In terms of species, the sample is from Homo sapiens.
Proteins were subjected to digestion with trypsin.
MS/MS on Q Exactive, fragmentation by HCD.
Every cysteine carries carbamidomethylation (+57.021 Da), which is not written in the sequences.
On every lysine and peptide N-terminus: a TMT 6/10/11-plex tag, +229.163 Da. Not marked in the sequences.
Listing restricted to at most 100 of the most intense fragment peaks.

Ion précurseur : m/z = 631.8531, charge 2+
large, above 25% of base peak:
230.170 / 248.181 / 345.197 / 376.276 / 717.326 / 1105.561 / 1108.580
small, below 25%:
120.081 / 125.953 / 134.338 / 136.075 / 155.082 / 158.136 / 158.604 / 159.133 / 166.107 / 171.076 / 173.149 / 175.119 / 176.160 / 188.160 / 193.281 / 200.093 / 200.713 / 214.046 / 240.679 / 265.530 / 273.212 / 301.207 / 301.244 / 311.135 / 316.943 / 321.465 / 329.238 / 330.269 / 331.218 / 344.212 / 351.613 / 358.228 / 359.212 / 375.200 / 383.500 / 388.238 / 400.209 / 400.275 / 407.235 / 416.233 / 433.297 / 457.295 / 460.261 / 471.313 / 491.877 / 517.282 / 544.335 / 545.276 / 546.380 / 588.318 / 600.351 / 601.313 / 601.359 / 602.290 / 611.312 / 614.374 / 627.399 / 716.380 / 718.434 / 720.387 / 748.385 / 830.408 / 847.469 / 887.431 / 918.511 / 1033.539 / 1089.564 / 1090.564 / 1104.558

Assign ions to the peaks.
- 230.170: cleaved tag
- 345.197: b1
- 376.276: y1
- 388.238: a2
- 416.233: b2
- 433.297: y2
- 517.282: a3
- 545.276: b3
- 546.380: y3
- 717.326: b5
- 718.434: y5
- 830.408: b6
- 847.469: y6
- 887.431: b7
- 918.511: y7

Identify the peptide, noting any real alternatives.
DAEGDIGK
Confidence in the match: 99%

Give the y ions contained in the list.
y1, y2, y3, y5, y6 and y7.

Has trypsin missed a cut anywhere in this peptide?
It has none.

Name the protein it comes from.
Very large A-kinase anchor protein (CRYBG3, Q68DQ2), residues 1721 to 1728.